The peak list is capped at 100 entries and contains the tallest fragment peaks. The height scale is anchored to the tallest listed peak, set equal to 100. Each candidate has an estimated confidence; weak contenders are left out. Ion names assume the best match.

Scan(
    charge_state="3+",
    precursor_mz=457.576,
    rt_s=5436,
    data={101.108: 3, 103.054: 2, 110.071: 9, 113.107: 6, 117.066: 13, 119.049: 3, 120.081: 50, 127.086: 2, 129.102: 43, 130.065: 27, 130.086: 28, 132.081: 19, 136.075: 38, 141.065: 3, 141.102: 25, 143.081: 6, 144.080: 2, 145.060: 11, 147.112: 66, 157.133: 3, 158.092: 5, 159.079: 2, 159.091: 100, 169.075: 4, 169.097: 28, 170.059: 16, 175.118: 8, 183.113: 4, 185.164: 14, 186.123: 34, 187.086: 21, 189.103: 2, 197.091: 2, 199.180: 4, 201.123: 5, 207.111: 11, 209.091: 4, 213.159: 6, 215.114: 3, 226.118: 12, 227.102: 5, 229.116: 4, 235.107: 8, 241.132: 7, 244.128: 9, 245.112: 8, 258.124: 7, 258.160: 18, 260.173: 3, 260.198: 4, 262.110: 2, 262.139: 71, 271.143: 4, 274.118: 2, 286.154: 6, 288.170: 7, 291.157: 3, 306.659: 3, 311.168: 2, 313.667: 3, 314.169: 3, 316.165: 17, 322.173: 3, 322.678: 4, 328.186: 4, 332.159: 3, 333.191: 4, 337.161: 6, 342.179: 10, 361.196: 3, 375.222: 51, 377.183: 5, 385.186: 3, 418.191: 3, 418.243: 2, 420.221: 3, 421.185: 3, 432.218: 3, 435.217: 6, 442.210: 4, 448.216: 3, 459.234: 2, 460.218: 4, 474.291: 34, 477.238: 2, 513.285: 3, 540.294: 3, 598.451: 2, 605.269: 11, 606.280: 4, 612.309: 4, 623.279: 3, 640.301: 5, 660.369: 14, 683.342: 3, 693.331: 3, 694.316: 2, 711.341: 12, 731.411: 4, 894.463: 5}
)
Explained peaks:
147.112  y1+
262.139  y2+
375.222  y3+
474.291  y4+
660.369  y5+
731.411  y6+
894.463  y7+
540.294  y8++
145.060  b2+
477.238  b4+
640.301  b5+
711.341  b6+
129.102  y1-H2O+
130.086  y1-NH3+
244.128  y2-H2O+
245.112  y2-NH3+
322.173  y5-NH3++
274.118  b3-H2O+
459.234  b4-H2O+
460.218  b4-NH3+
623.279  b5-NH3+
693.331  b6-H2O+
694.316  b6-NH3+
117.066  a2+
612.309  a5+
185.164  int(VL-CO)
201.123  int(LD-CO)
207.111  int(SF-CO)
213.159  int(VL)
229.116  int(LD)
235.107  int(SF)
258.124  int(AW)
258.160  int(WV-CO)
286.154  int(WV)
328.186  int(VLD)
333.191  int(FK[Carbamidomethyl])
420.221  int(SFK[Carbamidomethyl])
421.185  int(YAW)
101.108  K immonium
120.081  F immonium
136.075  Y immonium
159.091  W immonium
Best candidate: GSFK[Carbamidomethyl]YAWVLDK
Match confidence: 90%
PTMs: carbamidomethylation on K4
Molecular formula: C66H95N15O17
From protein: Elongation factor 1-alpha (DASC09_009800, A0AAV5QFD5)
Protein positions: 52-62
Observed mass: 1369.706 Da
Order not fixed by the main ion series: G1-S2

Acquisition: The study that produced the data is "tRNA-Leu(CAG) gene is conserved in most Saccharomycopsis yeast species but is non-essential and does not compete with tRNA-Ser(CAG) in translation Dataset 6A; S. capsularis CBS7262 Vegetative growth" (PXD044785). The sample was prepared from Saccharomycopsis capsularis. Sample details: strain: CBS7262; material: cells; time: vegetative growth, 3 days; medium: YPD agar. The proteins were cleaved with trypsin. The spectra come from Q Exactive, and fragmentation was by HCD.